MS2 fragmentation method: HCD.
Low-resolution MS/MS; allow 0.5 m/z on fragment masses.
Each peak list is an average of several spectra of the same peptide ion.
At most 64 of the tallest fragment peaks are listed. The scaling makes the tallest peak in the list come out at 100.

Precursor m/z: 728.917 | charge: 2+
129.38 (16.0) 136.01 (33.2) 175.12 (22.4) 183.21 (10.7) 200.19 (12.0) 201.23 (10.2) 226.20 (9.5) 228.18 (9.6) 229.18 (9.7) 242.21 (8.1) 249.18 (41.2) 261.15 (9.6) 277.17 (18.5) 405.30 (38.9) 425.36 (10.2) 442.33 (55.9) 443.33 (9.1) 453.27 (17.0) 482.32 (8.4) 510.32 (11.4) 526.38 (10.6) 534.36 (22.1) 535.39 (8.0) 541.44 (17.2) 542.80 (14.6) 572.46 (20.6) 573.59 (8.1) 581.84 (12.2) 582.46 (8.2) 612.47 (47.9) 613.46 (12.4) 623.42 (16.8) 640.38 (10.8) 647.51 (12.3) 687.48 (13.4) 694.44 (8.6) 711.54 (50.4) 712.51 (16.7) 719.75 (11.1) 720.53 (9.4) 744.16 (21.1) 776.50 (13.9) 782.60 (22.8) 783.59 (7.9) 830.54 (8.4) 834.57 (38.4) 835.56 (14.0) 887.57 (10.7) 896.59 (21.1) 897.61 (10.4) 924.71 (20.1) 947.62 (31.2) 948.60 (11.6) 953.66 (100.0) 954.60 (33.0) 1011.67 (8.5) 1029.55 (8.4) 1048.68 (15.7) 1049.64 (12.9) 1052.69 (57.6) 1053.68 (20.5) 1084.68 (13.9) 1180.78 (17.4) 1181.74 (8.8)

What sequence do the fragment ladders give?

Neutral precursor mass: 1455.819 Da, from m/z 728.917 at charge 2+.

y ions: C-terminus first, starting mass water plus a proton (19.018):
y1 175.12: +156.10 = R
y? 442.33: +267.21 = a gap that this step does not resolve
y? 541.44: +99.11 = V
y? 612.47: +71.03 = A
y? 711.54: +99.07 = V
y? 782.60: +71.06 = A
y? 896.59: +113.99 = N
y? 953.66: +57.07 = G
y? 1052.69: +99.03 = V
y? 1180.78: +128.09 = K/Q
Step from the last y ion to MH+: 276.05 = a gap consistent with E + F, or E + M(+15.99), or L/I + Y

b series (read from the N-terminus; start 1.007, a proton):
b2 277.17: +276.16 = a gap consistent with E + F, or E + M(+15.99), or L/I + Y
b3 405.30: +128.13 = K/Q

Reading, N- to C-terminus: {276.16}(K/Q)VGNAVAV{267.21}R (unresolved stretches are given as masses).

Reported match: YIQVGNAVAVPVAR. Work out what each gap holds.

The gap of 276.16 is YI, calculated 276.147.
The gap of 267.21 is PVA, calculated 267.158.
Calculated mass 1455.820 Da; observed 1455.819 Da.

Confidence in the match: 0.99
Fragment assignments: 175.12: y1; 228.18: y2-H2O; 229.18: y2-NH3; 249.18: a2; 277.17: b2; 405.30: b3; 425.36: y4-NH3; 442.33: y4; 443.33: y4 isotope; 541.44: y5; 612.47: y6; 613.46: y6 isotope; 647.51: y13++ or a6; 711.54: y7; 712.51: y7 isotope; 782.60: y8; 783.59: y8 isotope; 896.59: y9; 897.61: y9 isotope; 953.66: y10; 954.60: y10 isotope; 1052.69: y11; 1053.68: y11 isotope; 1084.68: a11; 1180.78: y12; 1181.74: y12 isotope